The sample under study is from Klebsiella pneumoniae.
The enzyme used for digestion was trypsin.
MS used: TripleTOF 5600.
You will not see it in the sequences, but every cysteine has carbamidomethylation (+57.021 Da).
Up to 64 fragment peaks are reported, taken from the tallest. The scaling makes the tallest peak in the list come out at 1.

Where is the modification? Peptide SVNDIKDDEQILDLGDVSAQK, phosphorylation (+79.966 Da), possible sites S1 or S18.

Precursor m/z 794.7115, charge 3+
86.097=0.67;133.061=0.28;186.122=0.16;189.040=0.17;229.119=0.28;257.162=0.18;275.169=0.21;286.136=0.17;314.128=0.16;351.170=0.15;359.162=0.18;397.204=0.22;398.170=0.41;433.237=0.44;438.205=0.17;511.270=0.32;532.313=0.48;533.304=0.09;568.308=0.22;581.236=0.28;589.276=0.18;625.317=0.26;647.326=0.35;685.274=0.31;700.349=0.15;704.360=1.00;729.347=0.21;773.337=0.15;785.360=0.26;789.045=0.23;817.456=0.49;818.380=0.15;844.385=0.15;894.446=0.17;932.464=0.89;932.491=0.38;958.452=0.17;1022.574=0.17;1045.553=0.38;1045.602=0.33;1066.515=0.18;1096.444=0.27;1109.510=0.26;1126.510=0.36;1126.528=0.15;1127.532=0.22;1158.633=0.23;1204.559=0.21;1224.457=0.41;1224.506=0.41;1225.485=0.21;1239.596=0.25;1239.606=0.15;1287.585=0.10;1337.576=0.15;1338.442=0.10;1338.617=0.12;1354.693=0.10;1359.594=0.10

On the basis of y7 at 704.360, y8 at 817.456 and y9 at 932.464, the site that fits is S1, not S18. The modification resides on S1; written in full, S(ph)VNDIKDDEQILDLGDVSAQK.

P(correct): 99%
Annotated peaks:
275.169 → y2 +QK
433.237 → y4 +SA
532.313 → y5 +V
647.326 → y6 +D
704.360 → y7 +G
817.456 → y8 +L
932.464 → y9 +D
1045.553 → y10 +L
1158.633 → y11 +I
1224.457 → b10
1337.576 → b11 +I
257.162 → y2-H2O
398.170 → b4-H3PO4
1126.510 → b10-H3PO4
1239.596 → b11-H3PO4
1109.510 → b20-H2O++
789.045 → p-NH3+++
229.119 → internal-DI
86.097 → imm. L/I